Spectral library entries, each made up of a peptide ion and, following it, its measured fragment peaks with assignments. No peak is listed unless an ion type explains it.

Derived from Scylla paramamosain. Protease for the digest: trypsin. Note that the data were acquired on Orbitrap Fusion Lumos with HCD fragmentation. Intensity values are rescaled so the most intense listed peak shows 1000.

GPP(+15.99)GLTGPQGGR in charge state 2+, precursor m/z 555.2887
BEGIN PEAKS
955.495:1000 y10
938.468:71 y10-NH3
937.485:52 y10-H2O
842.448:179 y9
785.427:66 y8
672.342:260 y7
655.317:27 y7-NH3
571.295:190 y6
514.273:95 y5
497.247:57 y5-NH3
384.189:23 int TGPQ
340.162:30 int GPQG
325.151:39 b4
289.162:41 y3
284.161:42 int P(+15.99)GL
283.140:40 int GPQ
268.130:48 b3
232.141:27 y2
226.119:80 int PQ
198.124:22 int PQ-CO
175.119:182 y1
171.077:115 int P(+15.99)G
158.092:57 y1-NH3
157.108:40 y1-H2O
155.082:248 b2
143.082:39 int P(+15.99)G-CO
127.087:688 a2
112.087:60 imm. R-NH3
101.071:40 imm. Q
END PEAKS
Match confidence: 90%